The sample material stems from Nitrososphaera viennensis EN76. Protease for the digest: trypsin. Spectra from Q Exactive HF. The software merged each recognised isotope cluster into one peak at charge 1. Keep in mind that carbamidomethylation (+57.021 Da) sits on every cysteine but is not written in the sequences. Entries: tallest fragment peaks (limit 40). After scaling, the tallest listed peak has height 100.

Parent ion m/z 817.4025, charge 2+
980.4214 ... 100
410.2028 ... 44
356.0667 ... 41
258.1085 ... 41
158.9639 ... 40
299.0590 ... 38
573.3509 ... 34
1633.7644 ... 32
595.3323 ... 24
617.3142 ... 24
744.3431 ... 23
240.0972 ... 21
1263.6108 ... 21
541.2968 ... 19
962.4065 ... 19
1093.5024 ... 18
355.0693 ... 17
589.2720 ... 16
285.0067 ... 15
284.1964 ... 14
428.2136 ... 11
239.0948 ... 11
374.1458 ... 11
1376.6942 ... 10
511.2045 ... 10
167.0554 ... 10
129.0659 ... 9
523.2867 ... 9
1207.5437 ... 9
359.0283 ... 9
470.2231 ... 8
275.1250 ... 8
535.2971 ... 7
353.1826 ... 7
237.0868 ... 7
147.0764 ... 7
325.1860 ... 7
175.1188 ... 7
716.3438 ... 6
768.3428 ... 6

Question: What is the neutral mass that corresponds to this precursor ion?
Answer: That works out to 1632.790 Da: (m/z − 1.00728) × 2.

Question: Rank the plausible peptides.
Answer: EQIGLIPDEKHHW[Dioxidation]
Confidence: strong
Lower-ranked matches: none found

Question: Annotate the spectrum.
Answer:
  237.0868 y1
  240.0972 b2-H2O
  258.1085 b2
  275.1250 int(HH)
  284.1964 int(IGL)
  353.1826 b3-H2O
  374.1458 y2
  410.2028 b4-H2O
  428.2136 b4
  470.2231 int(PDEK)
  511.2045 y3
  523.2867 b5-H2O
  541.2968 b5
  744.3431 int(PDEKHH)
  768.3428 y5
  962.4065 y7-H2O
  980.4214 y7
  1093.5024 y8
  1263.6108 y10
  1376.6942 y11